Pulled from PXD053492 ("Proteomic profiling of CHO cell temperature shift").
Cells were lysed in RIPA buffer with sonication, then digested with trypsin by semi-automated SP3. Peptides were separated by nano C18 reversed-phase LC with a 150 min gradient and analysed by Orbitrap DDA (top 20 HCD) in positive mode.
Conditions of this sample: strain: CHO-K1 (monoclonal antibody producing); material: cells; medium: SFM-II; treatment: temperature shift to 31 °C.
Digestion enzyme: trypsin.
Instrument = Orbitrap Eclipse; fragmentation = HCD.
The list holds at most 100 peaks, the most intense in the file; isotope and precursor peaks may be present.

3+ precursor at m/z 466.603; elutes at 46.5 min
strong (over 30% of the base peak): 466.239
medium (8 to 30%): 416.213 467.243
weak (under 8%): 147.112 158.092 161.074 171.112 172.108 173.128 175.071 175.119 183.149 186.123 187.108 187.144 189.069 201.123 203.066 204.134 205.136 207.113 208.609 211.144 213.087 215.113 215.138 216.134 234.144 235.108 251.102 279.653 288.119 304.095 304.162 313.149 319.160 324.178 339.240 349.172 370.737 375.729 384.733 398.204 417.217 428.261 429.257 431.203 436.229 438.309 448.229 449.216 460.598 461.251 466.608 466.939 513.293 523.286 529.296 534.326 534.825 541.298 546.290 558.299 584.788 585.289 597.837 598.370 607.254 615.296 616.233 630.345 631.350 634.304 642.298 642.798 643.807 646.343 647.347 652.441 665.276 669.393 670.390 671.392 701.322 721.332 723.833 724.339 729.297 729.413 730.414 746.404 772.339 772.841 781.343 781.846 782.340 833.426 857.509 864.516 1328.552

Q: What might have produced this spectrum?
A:
* DSKPIKVTLPDGK, 0.99

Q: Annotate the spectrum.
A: 147.112 is y1, 175.071 is a2, 186.123 is y2-H2O, 187.108 is y2-NH3, 203.066 is b2, 204.134 is y2, 205.136 is y2 M+1, 208.609 is y4²⁺, 313.149 is b3-H2O, 319.160 is y3, 339.240 is internal KPI, 375.729 is b7-H2O²⁺, 384.733 is b7²⁺, 398.204 is y4-H2O, 416.213 is y4, 417.217 is y4 M+1, 428.261 is y12³⁺, 429.257 is y8²⁺, 438.309 is internal PIKV, 460.598 is prec-H2O³⁺, 523.286 is b5-H2O, 529.296 is y5, 534.326 is y10²⁺, 534.825 is y10²⁺ M+1, 541.298 is b5, 597.837 is b11²⁺, 598.370 is y11²⁺, 630.345 is y6, 631.350 is y6 M+1, 652.441 is internal PIKVTL, 669.393 is b6, 670.390 is b6 M+1, 729.413 is y7, 730.414 is y7 M+1, 857.509 is y8